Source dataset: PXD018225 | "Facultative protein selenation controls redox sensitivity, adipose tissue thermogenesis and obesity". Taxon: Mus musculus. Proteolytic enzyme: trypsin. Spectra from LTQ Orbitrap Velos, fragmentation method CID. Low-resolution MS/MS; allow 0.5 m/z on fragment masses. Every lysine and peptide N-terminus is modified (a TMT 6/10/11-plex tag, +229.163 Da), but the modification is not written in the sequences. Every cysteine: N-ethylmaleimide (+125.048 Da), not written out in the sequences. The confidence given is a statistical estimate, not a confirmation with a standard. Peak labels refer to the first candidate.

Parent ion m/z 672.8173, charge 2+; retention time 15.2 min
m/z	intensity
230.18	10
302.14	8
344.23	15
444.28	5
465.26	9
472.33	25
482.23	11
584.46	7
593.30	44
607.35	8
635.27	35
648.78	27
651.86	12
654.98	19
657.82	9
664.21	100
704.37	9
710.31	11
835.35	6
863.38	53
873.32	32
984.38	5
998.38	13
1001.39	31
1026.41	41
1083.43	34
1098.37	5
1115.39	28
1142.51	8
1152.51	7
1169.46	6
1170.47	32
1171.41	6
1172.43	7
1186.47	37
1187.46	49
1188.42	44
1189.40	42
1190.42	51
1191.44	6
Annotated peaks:
precursor-H2O++: 664.21
b4: 863.38
b5: 1026.41
b3: 635.27
b6: 1083.43
y6: 873.32
b7: 1170.47
y7: 1001.39
b2: 472.33
b1: 344.23
a5: 998.38
y5: 710.31
y4: 482.23
y4-NH3: 465.26
y3-NH3: 302.14
a7: 1142.51
a3: 607.35
b7-H2O: 1152.51
b7 13C: 1171.41
a4: 835.35
a2: 444.28
y7-NH3: 984.38
Candidates, best first: {"NQYCYGSR": 0.99}
Modifications: only the fixed ones; Molecular formula: C55[13C]4H86N15[15N]O18S; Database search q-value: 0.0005; Protein match: FAST kinase domain-containing protein 5, mitochondrial (Fastkd5, Q7TMV3); Taxon: Mus musculus